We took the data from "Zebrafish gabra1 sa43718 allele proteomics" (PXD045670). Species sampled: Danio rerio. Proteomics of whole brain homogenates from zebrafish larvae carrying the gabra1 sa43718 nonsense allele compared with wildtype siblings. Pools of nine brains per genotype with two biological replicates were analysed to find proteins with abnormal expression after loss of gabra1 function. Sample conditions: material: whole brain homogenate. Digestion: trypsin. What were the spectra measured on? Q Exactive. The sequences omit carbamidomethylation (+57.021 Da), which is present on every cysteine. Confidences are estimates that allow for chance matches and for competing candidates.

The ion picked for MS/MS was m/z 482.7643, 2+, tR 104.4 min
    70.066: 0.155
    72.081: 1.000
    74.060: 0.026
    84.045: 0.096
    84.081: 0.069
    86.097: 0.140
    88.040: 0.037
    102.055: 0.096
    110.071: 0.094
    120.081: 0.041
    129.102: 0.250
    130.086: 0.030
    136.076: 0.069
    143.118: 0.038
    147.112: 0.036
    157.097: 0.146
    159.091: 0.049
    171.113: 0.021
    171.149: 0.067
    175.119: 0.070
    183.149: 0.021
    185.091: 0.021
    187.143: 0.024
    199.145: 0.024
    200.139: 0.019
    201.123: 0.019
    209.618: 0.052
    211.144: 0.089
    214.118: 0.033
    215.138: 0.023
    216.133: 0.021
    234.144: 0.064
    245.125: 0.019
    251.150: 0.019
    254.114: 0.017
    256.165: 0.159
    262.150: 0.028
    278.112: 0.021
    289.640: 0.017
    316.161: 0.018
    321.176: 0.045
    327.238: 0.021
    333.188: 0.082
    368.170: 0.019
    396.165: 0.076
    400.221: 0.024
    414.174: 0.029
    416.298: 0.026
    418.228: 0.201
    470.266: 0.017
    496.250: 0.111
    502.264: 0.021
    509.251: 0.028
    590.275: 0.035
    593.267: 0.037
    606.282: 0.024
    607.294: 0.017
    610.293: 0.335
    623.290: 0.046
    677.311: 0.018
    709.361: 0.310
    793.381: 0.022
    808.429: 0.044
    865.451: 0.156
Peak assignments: y1 (175.119), y2 (262.150), y3 (333.188), y4 (496.250), y5 (610.293), y6 (709.361), y7 (808.429), y8 (865.451), b2 (157.097), b3 (256.165), y2-NH3 (245.125), y3-NH3 (316.161), y5-NH3 (593.267), a2 (129.102), VV-CO internal (171.149), VV internal (199.145), VN internal (214.118), NY internal (278.112), imm V (72.081), imm Y (136.076)
Sequence: VGVVNYASR (confidence 0.99)
PTMs: none | Calculated mass: 963.5138 Da | Mass error: +0.3 ppm | Intensity explained: 60% | Source protein: Matrilin-1 (matn1, A5WWJ4) | Protein positions: 77-85 | Organism: Danio rerio
Looks chimeric with: EFHLNESGDPSSK (3+, m/z 482.89): y1 (147.112), y2 (234.144), y3 (321.176), b3 (414.174), y4 (418.228), y6 (590.275), y7 (677.311)